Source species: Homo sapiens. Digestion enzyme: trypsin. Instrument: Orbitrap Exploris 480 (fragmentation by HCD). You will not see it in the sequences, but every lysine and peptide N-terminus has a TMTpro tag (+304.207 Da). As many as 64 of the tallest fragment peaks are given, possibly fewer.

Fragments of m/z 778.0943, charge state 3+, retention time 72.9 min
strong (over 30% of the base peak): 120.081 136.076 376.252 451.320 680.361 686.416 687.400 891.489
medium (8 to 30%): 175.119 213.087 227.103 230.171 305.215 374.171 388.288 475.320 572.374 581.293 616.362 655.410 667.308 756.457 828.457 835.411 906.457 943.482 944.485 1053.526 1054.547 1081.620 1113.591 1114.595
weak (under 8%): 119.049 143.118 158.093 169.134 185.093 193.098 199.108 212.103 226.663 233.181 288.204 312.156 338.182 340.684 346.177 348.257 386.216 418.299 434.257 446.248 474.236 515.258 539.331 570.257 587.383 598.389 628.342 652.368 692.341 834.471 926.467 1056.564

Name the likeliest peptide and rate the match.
{"EM(ox)VPEFVVPDLTGFK": "confident"}

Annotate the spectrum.
120.081 [Imm-F], 305.215 [whole tag], 312.156 [internal VPD], 374.171 [internal PEF], 434.257 [b1], 451.320 [y1], 581.293 [b2], 598.389 [y2], 616.362 [b3-CH4SO], 652.368 [a3], 655.410 [y3], 680.361 [b3], 756.457 [y4], 906.457 [b5], 1053.526 [b6], 1081.620 [y7]